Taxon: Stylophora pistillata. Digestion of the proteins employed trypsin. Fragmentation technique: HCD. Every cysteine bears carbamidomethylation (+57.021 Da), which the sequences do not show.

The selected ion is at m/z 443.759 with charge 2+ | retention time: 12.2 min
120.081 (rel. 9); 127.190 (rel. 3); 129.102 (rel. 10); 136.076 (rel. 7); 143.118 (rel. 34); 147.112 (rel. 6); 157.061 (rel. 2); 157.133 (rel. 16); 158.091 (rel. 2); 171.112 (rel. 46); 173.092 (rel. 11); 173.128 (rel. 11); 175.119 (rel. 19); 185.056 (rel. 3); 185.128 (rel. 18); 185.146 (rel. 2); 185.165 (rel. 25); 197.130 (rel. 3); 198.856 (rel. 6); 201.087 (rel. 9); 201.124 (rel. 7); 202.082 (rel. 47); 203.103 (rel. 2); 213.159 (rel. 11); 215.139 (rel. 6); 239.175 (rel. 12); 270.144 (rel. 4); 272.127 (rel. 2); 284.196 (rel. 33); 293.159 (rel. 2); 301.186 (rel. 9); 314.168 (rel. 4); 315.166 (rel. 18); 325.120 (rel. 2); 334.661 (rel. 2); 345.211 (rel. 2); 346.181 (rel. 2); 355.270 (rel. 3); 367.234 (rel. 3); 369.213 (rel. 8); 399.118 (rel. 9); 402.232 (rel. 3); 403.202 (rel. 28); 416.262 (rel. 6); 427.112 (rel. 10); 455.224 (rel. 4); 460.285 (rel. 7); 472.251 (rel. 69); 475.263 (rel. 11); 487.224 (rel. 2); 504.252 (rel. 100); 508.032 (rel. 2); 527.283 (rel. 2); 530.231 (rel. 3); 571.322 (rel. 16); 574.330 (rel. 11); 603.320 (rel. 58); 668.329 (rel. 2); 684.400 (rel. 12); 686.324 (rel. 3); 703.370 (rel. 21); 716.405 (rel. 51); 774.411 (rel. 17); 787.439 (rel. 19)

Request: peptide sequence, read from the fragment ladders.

Precursor at m/z 443.759 and 2+, hence neutral mass 885.503 Da.

y ions in order from the C-terminus, measured from water plus a proton (19.018):
y1 175.119: +156.101 = R
y3 346.181: +171.062 = a gap consistent with G + N
y4 403.202: +57.021 = G
y5 504.252: +101.050 = T
y6 603.320: +99.068 = V
y7 716.405: +113.085 = L/I
y8 787.439: +71.034 = A
Interval from the last y ion to the full peptide (MH+): 99.07 = V

b series read N-terminus first; origin at a proton (1.007):
b2 171.112: +170.105 = a gap consistent with A + V, or G + L/I
b3 284.196: +113.084 = L/I

Result: VALVTG<171.062>R, incomplete where a mass is shown. Leu and Ile weigh the same, so both are written L.

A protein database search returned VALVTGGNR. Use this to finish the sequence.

GN accounts for the 171.062 gap (calc. 171.064).
Whole peptide: calculated 885.503 Da, measured 885.503.

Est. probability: 0.99
What each peak is: 504.25 = y5; 603.32 = y6; 716.41 = y7; 171.11 = b2; 143.12 = a2; 284.20 = b3; 403.20 = y4; 185.17 = int LV-CO; 787.44 = y8; 175.12 = y1; 315.17 = int VTGG; 185.13 = int AL; 157.13 = int AL-CO; 213.16 = int LV; 173.13 = int VT-CO; 201.12 = int VT; 487.22 = y5-NH3; 158.09 = y1-NH3; 293.16 = y6-H2O(2+); 346.18 = y3